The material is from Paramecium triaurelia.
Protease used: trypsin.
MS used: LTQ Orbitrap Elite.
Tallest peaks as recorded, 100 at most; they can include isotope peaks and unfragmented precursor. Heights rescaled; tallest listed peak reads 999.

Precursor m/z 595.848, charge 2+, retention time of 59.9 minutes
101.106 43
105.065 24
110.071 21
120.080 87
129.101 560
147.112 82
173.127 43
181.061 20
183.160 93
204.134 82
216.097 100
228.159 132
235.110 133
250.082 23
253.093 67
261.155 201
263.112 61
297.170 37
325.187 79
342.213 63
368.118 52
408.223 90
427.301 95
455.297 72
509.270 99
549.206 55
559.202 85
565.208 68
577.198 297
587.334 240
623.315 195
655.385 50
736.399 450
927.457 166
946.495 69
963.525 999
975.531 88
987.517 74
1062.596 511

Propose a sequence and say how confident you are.
KVNILNTFGGK
ID confidence: 0.99

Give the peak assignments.
101.106	a(1)
120.080	immonium F
129.101	y(1)-H2O
147.112	y(1)
204.134	y(2)
216.097	internal NT
261.155	y(3)
325.187	b(3)-NH3
342.213	b(3)
408.223	y(4)
427.301	a(4)
455.297	b(4)
509.270	y(5)
587.334	precursor-NH3++
623.315	y(6)
736.399	y(7)
946.495	y(9)-NH3
963.525	y(9)
1062.596	y(10)